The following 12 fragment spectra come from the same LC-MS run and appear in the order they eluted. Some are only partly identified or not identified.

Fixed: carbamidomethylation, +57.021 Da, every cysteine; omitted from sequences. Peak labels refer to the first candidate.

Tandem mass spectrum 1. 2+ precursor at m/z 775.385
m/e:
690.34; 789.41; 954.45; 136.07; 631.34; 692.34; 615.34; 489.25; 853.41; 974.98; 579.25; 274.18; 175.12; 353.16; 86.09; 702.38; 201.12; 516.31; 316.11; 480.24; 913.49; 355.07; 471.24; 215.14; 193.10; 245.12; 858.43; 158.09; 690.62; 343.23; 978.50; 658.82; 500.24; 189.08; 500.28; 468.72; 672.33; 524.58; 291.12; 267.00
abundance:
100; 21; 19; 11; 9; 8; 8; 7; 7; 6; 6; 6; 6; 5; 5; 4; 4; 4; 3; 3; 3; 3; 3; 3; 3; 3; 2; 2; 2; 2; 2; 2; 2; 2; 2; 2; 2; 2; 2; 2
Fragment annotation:
  343.23 y(3)
  353.16 b(3)
  579.25 b(5)
  615.34 y(7)
  692.34 b(6)
  858.43 y(9)
Best candidate: HTNPEINEGGASPVK
Assignment confidence: 90%

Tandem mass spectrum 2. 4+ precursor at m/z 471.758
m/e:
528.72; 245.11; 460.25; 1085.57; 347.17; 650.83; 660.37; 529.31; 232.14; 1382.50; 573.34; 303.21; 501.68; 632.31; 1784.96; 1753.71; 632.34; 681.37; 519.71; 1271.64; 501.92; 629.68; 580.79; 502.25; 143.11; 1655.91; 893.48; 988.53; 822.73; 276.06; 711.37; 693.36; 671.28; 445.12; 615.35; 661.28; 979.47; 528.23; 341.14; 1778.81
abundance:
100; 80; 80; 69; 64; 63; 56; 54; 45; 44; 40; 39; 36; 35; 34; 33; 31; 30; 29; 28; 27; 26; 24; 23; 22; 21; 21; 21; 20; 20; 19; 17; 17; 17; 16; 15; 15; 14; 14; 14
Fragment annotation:
  303.21 y(2)
  632.34 y(5)
  1655.91 y(15)
  1784.96 y(16)
Best candidate: VEVRPSSLAEAIDVDKR
Assignment confidence: 90%
Protein match: Amino acid-binding ACT domain protein (CPM_0303, A0A1N5SS79) | Location: 44-60 | Species: Cuniculiplasma divulgatum

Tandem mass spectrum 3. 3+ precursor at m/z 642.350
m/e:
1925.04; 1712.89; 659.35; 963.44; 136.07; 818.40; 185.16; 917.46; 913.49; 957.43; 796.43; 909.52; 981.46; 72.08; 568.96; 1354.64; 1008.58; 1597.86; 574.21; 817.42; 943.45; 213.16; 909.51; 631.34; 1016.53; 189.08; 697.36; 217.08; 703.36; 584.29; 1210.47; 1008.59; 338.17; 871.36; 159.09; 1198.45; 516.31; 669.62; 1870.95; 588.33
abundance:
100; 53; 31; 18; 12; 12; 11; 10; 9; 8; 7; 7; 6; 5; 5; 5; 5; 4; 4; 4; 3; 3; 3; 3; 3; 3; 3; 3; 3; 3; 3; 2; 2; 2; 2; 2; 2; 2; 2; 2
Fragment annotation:
  185.16 a(2)
  213.16 b(2)
  588.33 y(6)
  703.36 y(7)
  796.43 b(7)
  818.40 y(8)
  909.52 b(8)
  913.49 y(17)^2
  917.46 y(9)
  1008.58 b(9)
  1016.53 y(10)
  1597.86 y(15)
  1712.89 y(16)
  1925.04 p
Best candidate: VIDSRPQIVVDDGGDLVK
Assignment confidence: 99%
Protein match: Adenosylhomocysteinase (ahcY, A0A1N5SY94) | Location: 107-124 | Species: Cuniculiplasma divulgatum

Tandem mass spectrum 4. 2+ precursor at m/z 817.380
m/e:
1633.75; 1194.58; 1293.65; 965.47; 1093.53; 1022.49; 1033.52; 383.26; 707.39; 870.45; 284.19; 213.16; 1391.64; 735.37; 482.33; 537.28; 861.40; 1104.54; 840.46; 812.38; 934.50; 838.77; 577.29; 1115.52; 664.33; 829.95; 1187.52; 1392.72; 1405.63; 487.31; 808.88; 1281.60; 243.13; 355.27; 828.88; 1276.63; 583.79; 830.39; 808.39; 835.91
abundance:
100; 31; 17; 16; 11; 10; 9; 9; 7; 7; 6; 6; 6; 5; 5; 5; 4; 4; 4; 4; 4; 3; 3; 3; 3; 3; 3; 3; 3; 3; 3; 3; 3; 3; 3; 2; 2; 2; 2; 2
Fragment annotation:
  243.13 b(2)
  537.28 y(4)
  707.39 y(6)
  808.88 p-17^2
  870.45 y(7)
  1033.52 y(8)
  1391.64 y(11)
  1633.75 p
Best candidate: IEDNEYYGINTFR
Assignment confidence: 90%
Protein match: Aspartate ammonia-lyase (CPM_1834, A0A1N5WLU8) | Location: 14-26 | Species: Cuniculiplasma divulgatum

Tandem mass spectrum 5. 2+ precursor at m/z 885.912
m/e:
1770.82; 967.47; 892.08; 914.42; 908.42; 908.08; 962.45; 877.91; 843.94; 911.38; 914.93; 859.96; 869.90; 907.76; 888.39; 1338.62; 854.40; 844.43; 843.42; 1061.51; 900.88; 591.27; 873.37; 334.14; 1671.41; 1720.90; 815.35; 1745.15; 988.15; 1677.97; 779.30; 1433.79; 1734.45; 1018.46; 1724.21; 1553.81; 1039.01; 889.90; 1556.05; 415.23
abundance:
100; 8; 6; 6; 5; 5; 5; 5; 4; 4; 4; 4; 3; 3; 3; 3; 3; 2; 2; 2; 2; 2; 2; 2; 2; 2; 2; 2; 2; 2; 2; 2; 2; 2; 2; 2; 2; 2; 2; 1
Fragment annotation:
  334.14 b(3)
  962.45 y(9)
  1061.51 y(10)
  1338.62 y(12)
Best candidate: GFEVYNVDGGMDALQR
Assignment confidence: 90%

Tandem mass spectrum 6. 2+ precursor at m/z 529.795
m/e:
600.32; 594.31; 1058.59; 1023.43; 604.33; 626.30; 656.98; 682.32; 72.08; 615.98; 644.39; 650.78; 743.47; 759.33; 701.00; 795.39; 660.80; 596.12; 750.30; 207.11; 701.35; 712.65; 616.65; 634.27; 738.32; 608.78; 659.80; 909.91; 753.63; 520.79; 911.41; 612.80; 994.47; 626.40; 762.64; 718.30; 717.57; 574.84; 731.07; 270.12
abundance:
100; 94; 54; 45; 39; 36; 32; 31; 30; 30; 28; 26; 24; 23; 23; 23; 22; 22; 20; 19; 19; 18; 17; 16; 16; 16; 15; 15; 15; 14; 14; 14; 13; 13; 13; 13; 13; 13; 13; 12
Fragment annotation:
  520.79 p-18^2
  626.40 y(6)-18
  644.39 y(6)
  682.32 b(6)-18
  743.47 y(7)
  795.39 b(7)-18
  1058.59 p
Best candidate: EWVDLGIVK
Assignment confidence: 90%
Protein match: Type III restriction-modification system subunit M (CSP5_1792, A0A1N5WEL5) | Location: 321-329 | Species: Cuniculiplasma divulgatum

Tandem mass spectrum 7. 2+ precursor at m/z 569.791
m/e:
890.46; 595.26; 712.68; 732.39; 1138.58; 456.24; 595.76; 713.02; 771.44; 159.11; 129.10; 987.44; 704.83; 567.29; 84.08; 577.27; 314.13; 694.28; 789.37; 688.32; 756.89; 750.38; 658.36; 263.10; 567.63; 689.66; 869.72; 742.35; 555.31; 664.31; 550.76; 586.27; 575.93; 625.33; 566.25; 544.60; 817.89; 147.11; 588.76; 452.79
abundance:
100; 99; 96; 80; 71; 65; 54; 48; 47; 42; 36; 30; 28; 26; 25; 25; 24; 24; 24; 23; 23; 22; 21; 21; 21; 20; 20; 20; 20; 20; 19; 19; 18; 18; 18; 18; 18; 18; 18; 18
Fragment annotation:
  658.36 b(6)
  771.44 b(7)
  1138.58 p
Best candidate: GFKDPLIFDS
Assignment confidence: 60%
Also possible: something else [40%]

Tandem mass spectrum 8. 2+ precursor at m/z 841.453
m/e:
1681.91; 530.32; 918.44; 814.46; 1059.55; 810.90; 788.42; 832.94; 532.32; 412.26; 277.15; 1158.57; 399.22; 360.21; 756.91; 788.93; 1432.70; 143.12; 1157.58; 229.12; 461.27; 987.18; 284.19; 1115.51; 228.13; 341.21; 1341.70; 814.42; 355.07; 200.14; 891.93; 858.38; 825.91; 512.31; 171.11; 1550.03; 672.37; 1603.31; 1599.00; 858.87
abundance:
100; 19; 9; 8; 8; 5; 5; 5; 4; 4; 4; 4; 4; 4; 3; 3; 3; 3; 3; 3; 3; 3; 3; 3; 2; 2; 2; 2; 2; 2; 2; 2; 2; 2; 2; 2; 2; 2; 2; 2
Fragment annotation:
  200.14 a(2)
  228.13 b(2)
  341.21 b(3)
  399.22 y(7)-17^2
  412.26 b(4)
  532.32 y(4)
  814.46 y(7)
  832.94 p-17^2
  1157.58 y(10)
  1341.70 y(12)
  1681.91 p
Best candidate: NILAINNDPNAPIFR
Assignment confidence: 90%

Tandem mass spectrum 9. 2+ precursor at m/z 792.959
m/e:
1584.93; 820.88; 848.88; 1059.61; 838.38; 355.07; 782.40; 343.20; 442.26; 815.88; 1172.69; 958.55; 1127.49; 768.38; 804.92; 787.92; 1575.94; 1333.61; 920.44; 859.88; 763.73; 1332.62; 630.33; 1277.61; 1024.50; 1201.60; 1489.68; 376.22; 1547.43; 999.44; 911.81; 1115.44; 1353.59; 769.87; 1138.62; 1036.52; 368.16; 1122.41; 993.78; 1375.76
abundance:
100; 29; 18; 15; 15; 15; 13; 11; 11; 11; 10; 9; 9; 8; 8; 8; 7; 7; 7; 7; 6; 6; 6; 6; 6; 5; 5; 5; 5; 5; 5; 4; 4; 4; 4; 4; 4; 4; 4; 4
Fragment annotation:
  958.55 y(10)
  1059.61 y(11)
  1172.69 y(12)
  1584.93 p
Best candidate: EIGIITSGSISPILGK
Assignment confidence: 60%
Also possible: something else [40%]

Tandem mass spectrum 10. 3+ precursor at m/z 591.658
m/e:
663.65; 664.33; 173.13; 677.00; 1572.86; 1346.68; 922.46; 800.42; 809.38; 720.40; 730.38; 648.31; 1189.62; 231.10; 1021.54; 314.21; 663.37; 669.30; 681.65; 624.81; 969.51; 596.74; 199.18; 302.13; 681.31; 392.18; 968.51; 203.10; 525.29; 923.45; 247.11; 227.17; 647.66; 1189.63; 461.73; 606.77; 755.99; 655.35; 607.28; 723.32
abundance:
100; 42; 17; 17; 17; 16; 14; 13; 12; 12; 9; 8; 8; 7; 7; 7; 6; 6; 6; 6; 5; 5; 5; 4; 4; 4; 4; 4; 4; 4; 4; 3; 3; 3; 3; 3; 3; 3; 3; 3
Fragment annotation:
  173.13 a(2)
  314.21 b(3)
  730.38 y(13)^2
  1346.68 y(12)
  1572.86 y(14)
Best candidate: SILIVTDSPMHLTAFK
Assignment confidence: 60%
Also possible: something else [40%]

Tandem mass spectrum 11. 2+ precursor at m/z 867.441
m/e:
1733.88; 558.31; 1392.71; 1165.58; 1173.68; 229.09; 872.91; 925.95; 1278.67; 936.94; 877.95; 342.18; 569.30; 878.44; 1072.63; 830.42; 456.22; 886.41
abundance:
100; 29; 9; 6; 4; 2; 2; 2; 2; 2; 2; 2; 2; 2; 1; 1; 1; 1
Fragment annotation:
  229.09 b(2)
  342.18 b(3)
  456.22 b(4)
  569.30 b(5)
  1165.58 y(10)
  1278.67 y(11)
  1392.71 y(12)
Best candidate: NNINITEDQLDGLFK
Assignment confidence: 90%
Protein match: Type III restriction-modification system subunit M (CSP5_1792, A0A1N5WEL5) | Location: 192-206 | Species: Cuniculiplasma divulgatum

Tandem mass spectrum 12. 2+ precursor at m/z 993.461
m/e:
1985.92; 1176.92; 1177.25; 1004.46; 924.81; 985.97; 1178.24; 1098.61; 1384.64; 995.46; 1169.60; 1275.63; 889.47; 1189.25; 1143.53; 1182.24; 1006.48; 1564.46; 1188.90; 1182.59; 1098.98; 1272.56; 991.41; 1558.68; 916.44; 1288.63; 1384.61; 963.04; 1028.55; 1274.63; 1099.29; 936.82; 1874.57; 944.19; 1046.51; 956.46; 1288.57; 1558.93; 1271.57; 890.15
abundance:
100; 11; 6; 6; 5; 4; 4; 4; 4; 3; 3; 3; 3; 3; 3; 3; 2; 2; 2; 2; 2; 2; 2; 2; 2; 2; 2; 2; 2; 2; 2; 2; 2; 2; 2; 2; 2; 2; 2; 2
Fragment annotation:
  956.46 y(8)
  1271.57 y(11)
  1384.64 y(12)
  1985.92 p
Best candidate: ELMDILEDAFVEYGEGR
Assignment confidence: 60%
Also possible: something else [40%]

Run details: organism=Cuniculiplasma divulgatum. Sample conditions: strain: S5 (JCM 30642T); material: cells; medium: modified DSMZ medium 88. Digest: trypsin.